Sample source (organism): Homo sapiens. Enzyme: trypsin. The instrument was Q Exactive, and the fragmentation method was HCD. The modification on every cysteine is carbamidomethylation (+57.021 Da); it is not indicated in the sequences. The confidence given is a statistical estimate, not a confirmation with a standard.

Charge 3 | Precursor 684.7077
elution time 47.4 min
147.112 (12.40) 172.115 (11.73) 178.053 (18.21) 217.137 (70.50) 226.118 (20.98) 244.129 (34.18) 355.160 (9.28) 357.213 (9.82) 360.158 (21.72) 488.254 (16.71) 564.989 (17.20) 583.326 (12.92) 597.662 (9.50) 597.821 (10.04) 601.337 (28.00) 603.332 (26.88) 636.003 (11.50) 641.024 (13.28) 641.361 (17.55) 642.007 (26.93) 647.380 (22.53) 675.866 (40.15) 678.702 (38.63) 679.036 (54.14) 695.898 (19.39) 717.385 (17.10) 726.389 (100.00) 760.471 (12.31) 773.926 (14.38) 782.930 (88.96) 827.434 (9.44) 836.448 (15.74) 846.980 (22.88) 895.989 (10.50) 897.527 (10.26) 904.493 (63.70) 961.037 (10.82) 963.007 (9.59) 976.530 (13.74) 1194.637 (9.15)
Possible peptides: {"MLDKLTGVFAPRPSTGPHK": "near certain, 99%"}
Formula: C92H150N26O25S
Theoretical neutral mass: 2051.0986 Da
Precursor mass error: +1.3 ppm
Matched intensity: 80%
Backbone bonds with an ion: 10 of 18
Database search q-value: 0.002
Cleavage: one end was not made by the enzyme
Residues whose order the peaks leave open: G7-V8, F9-A10, P11-G16, P17-H18
Peak identities: y1 at 147.112, a2 at 217.137, internal-DK at 244.129, internal-LDK at 357.213, b3 at 360.158, b4 at 488.254, y16+++ at 564.989, b5-H2O at 583.326, y11++ at 597.821, b5 at 601.337, y17+++ at 603.332, y18+++ at 641.024, y18+++ M+1 at 641.361, y13++ at 675.866, prec-H2O+++ at 678.702, prec-NH3+++ at 679.036, y14-H2O++ at 717.385, y14++ at 726.389, y15-H2O++ at 773.926, y15++ at 782.930, b16-H2O++ at 827.434, b16++ at 836.448, y16++ at 846.980, y17++ at 904.493, y18++ at 961.037, y9 at 976.530, y11 at 1194.637